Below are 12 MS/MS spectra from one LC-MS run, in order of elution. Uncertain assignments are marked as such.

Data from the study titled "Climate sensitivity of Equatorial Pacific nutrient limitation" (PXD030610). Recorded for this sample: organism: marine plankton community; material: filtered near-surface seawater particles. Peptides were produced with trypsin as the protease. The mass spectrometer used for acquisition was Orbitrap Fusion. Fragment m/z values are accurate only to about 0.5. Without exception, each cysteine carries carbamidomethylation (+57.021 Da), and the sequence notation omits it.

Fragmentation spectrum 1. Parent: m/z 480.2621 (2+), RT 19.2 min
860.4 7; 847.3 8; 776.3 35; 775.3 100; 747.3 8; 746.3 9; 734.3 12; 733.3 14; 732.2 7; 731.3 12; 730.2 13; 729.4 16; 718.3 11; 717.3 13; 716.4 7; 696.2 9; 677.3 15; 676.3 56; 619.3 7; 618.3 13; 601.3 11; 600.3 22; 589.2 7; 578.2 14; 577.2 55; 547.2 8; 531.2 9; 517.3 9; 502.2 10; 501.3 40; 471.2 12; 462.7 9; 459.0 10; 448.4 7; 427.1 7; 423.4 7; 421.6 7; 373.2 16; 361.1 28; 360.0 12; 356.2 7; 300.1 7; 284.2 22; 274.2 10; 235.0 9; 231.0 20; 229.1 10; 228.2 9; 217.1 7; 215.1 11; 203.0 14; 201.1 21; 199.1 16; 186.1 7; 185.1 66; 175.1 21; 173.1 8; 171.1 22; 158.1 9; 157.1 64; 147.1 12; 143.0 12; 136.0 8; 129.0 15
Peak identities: none made
Proposed peptides: unidentified

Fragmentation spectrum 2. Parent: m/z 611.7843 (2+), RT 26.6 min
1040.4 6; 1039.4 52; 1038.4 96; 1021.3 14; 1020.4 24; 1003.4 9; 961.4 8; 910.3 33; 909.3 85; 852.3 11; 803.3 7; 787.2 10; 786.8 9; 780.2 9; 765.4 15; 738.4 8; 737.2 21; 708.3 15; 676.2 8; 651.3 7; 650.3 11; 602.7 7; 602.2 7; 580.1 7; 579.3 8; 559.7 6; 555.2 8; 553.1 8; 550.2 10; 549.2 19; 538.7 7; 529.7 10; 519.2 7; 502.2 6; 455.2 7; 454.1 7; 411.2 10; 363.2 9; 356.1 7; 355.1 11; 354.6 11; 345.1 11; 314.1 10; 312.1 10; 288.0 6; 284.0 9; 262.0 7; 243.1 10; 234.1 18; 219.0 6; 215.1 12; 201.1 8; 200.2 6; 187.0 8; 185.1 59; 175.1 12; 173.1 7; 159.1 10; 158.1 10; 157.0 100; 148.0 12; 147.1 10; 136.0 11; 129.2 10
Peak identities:
147.1  y1
234.1  y2
363.2  y3
549.2  y4
650.3  y5
737.2  y6
852.3  y7
909.3  y8
455.2  y8++
1038.4  y9
185.1  b2
314.1  b3
345.1  y3-H2O
1020.4  y9-H2O
555.2  b6-H2O
157.0  a2
961.4  a9
602.7  parent-H2O++
159.1  immonium W
738.4  y6 isotope
910.3  y8 isotope
1039.4  y9 isotope
Proposed peptides:
#1 ALEGDSTWESK [99%]
Mods: none

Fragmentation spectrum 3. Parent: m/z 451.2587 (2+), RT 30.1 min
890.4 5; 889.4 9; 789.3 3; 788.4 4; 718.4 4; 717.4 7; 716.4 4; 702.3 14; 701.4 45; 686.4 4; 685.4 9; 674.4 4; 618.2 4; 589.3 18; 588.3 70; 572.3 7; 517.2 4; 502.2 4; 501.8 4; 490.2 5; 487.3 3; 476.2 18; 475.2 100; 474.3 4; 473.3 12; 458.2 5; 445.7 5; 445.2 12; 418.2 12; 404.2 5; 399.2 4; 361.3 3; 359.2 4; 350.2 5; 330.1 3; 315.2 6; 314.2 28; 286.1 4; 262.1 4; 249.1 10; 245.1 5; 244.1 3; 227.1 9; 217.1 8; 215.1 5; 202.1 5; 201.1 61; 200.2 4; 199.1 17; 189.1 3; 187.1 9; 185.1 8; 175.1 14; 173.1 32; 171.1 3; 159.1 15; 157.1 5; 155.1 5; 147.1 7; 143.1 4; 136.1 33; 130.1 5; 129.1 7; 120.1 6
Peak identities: none made
Proposed peptides: not identified

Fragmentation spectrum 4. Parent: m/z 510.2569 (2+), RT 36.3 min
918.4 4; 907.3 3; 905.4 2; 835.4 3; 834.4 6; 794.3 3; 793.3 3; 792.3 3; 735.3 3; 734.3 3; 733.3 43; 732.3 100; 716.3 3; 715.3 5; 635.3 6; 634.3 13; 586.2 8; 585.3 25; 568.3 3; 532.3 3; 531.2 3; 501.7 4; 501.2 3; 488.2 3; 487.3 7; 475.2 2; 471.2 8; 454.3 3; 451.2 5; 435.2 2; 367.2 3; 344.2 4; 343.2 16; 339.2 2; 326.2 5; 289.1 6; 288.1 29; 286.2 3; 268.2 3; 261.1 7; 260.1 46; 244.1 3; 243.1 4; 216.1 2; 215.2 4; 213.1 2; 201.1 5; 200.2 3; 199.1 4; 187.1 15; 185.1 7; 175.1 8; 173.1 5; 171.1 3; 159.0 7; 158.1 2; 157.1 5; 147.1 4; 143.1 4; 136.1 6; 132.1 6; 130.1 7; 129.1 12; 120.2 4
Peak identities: none made
Proposed peptides: unknown

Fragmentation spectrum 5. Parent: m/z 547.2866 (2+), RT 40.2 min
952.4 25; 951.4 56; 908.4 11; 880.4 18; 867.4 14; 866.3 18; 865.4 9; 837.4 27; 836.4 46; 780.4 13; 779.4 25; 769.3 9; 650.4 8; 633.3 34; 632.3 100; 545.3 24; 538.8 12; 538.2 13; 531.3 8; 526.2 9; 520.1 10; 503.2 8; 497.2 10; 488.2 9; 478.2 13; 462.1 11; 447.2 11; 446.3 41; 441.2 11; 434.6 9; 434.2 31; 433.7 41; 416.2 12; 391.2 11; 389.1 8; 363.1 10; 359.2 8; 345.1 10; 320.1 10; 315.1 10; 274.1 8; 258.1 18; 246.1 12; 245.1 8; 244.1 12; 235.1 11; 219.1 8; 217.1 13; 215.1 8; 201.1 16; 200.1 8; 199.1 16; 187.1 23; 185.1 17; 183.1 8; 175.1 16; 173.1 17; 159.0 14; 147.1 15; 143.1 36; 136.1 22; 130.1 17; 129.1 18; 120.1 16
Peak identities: none made
Proposed peptides: unidentified

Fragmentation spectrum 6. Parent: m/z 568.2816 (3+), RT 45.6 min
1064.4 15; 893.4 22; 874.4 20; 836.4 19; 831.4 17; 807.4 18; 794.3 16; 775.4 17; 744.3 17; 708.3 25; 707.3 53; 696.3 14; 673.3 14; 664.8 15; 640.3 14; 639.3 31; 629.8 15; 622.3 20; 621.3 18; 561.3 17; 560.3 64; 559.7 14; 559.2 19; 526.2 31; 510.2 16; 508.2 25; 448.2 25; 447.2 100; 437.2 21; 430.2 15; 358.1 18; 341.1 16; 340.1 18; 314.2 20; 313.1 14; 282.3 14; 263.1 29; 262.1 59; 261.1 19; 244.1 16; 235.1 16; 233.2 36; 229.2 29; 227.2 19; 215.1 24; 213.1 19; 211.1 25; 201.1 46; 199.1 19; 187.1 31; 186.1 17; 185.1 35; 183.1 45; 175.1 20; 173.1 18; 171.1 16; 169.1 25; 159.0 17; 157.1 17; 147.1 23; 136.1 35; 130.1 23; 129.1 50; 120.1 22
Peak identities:
262.1  y2
447.2  y4
560.3  y5
707.3  y6
836.4  y7
893.4  y8
1064.4  y10
673.3  y13++
229.2  b2
358.1  b3
526.2  b5
639.3  b6
696.3  b7
244.1  y2-H2O
430.2  y4-NH3
211.1  b2-H2O
437.2  b4-H2O
508.2  b5-H2O
621.3  b6-H2O
201.1  a2
120.1  immonium F
448.2  y4 isotope
561.3  y5 isotope
640.3  b6 isotope
708.3  y6 isotope
Proposed peptides:
#1 EVEPALGNGEFLGQKD [99%]
Mods: none

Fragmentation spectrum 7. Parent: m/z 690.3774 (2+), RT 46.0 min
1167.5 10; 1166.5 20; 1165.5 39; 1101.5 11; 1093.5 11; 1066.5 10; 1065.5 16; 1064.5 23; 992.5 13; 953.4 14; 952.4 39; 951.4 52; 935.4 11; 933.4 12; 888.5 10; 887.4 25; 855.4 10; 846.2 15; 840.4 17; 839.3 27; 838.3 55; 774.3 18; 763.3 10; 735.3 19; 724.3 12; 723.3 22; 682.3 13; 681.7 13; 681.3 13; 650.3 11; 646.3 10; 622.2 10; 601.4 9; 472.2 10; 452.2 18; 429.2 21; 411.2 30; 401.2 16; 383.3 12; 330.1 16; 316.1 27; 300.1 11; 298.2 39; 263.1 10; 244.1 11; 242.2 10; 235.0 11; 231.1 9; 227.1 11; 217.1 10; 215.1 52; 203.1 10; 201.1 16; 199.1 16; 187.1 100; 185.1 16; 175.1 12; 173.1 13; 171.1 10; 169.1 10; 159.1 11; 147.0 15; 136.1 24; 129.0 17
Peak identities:
147.0  y1
452.2  y4
622.2  y6
723.3  y7
838.3  y8
951.4  y9
1064.5  y10
1165.5  y11
215.1  b2
316.1  b3
429.2  b4
129.0  y1-H2O
231.1  y2-NH3
298.2  b3-H2O
411.2  b4-H2O
187.1  a2
401.2  a4
681.3  parent-H2O++
724.3  y7 isotope
839.3  y8 isotope
952.4  y9 isotope
1065.5  y10 isotope
1166.5  y11 isotope
Proposed peptides:
#1 TLTLLDTGIGM[Oxidation]TK [50%]
#2 TLTIIDTGIGM[Oxidation]TK [50%]
The I/L forms fit the peaks equally well.

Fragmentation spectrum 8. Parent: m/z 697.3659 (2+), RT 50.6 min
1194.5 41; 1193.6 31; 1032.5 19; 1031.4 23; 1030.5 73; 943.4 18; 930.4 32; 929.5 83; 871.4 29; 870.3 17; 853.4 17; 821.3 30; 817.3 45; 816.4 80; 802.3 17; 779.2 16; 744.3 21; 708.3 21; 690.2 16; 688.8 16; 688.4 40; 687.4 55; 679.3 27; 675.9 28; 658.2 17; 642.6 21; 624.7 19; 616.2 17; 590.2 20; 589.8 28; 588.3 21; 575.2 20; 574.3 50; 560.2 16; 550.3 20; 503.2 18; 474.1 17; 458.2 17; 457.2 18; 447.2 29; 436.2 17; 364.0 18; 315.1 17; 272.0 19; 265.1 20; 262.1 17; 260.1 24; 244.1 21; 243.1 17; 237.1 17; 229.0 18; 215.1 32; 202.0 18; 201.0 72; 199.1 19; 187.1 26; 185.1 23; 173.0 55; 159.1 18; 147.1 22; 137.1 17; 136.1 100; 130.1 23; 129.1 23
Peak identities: none made
Proposed peptides: no confident match

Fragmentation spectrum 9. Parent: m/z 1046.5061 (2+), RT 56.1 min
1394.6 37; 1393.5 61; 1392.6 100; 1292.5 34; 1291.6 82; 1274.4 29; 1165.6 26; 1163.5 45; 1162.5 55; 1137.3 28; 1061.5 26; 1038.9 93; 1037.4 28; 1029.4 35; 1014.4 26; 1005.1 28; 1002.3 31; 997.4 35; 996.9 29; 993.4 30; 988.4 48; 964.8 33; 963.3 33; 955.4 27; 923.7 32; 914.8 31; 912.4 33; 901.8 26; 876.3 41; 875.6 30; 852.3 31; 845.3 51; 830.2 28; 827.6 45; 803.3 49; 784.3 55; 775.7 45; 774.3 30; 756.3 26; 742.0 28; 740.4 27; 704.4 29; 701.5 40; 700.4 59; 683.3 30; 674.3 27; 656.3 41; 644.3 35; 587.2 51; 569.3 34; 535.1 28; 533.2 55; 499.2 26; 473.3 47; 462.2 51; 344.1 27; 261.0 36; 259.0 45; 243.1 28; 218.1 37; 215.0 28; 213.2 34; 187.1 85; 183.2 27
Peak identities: none made
Proposed peptides: no peptide assigned

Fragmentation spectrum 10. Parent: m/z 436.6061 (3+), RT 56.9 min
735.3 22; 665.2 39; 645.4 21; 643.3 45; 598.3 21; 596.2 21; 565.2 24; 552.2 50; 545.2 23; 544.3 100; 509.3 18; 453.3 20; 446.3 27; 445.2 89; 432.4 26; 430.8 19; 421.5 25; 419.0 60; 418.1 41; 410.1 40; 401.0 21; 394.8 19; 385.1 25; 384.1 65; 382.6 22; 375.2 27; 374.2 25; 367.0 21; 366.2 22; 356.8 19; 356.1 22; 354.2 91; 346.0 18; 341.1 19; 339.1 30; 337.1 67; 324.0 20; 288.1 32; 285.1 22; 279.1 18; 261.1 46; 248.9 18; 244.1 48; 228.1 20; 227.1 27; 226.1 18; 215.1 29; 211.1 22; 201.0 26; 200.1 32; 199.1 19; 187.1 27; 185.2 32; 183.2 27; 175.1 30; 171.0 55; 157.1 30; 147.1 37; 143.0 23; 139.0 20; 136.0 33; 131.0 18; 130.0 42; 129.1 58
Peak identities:
147.1  y1
261.1  y2
374.2  y3
445.2  y4
544.3  y5
643.3  y6
285.1  b3
384.1  b4
552.2  b6
665.2  b7
382.6  b8++
432.4  b9++
211.1  b2-NH3
200.1  a2
430.8  parent-H2O+++
446.3  y4 isotope
545.2  y5 isotope
Proposed peptides:
#1 QVGVPALVVALNK [98%]
Mods: none

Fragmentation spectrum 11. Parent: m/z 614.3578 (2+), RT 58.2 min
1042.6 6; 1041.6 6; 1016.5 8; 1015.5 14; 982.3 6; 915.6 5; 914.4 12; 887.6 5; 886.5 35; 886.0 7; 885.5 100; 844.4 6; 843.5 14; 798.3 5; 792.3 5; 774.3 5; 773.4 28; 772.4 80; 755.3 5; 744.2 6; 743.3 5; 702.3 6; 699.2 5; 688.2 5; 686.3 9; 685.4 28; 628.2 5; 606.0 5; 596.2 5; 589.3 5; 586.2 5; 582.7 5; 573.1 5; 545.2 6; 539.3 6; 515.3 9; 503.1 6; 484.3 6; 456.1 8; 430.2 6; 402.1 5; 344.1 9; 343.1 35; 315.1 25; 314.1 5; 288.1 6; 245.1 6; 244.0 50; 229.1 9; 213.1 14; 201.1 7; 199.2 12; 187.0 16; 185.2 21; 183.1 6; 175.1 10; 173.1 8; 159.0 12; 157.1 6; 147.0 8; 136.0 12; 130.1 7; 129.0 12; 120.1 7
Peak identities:
175.1  y1
288.1  y2
515.3  y4
628.2  y5
685.4  y6
772.4  y7
885.5  y8
1041.6  y10
187.0  b2
244.0  b3
343.1  b4
456.1  b5
157.1  y1-H2O
755.3  y7-NH3
159.0  a2
315.1  a4
686.3  y6 isotope
773.4  y7 isotope
Proposed peptides:
#1 DAGVISGLNILR [99%]
Mods: none

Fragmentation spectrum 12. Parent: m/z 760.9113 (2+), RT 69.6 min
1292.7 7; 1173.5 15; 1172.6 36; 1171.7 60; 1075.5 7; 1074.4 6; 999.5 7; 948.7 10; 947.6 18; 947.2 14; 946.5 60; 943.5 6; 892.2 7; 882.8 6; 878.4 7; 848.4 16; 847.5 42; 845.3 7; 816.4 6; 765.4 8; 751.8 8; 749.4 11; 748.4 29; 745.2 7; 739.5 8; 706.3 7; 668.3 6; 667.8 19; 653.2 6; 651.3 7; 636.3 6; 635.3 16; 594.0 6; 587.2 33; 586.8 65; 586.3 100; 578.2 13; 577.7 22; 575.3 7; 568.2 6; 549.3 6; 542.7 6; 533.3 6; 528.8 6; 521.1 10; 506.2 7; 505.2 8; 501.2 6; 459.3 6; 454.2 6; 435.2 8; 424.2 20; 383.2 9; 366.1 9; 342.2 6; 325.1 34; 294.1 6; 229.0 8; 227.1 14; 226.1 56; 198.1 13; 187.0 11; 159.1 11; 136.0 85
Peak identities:
294.1  y2
521.1  y4
635.3  y5
748.4  y6
847.5  y7
424.2  y7++
946.5  y8
1171.7  y10
586.3  y10++
667.8  y11++
187.0  b2
575.3  b5
159.1  a2
745.2  a7
751.8  parent-H2O++
136.0  immonium Y
636.3  y5 isotope
749.4  y6 isotope
848.4  y7 isotope
1172.6  y10 isotope
Proposed peptides:
#1 DAYPQVVLNNLFK [99%]
Mods: none